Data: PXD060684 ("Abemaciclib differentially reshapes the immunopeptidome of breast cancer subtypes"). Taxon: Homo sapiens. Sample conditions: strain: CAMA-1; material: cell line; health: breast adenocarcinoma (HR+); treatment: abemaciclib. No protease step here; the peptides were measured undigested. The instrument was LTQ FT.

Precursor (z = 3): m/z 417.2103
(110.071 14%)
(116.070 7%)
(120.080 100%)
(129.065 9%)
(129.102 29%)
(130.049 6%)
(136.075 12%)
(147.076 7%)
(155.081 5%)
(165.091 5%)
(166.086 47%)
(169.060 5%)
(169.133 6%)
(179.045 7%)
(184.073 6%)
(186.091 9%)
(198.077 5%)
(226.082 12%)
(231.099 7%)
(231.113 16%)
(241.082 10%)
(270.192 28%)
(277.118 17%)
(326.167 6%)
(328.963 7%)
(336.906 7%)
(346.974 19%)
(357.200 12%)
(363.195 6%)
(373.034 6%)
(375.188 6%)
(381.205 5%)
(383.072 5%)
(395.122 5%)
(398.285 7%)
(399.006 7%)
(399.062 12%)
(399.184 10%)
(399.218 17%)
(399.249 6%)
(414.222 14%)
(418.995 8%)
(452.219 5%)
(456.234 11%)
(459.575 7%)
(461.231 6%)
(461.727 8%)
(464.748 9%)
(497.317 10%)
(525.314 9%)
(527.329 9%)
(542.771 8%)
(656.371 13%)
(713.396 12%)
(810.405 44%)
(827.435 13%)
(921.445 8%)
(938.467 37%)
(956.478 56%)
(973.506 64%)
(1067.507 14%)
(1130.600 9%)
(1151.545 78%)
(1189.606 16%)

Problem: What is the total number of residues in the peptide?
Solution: Its length is 10 residues.

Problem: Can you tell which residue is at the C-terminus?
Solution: F, that is, phenylalanine.

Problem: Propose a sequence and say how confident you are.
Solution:
* RLKEEGNEQF, 0.99

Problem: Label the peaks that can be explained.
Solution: 120.08 -> immonium F, 166.09 -> y1, 270.19 -> b2, 277.12 -> y2-NH3, 357.20 -> b6^2+, 398.29 -> b3, 414.22 -> b7^2+, 527.33 -> b4, 542.77 -> b9^2+, 656.37 -> b5, 713.40 -> b6, 810.41 -> b7-NH3, 827.44 -> b7, 938.47 -> b8-H2O, 956.48 -> b8, 1067.51 -> b9-NH3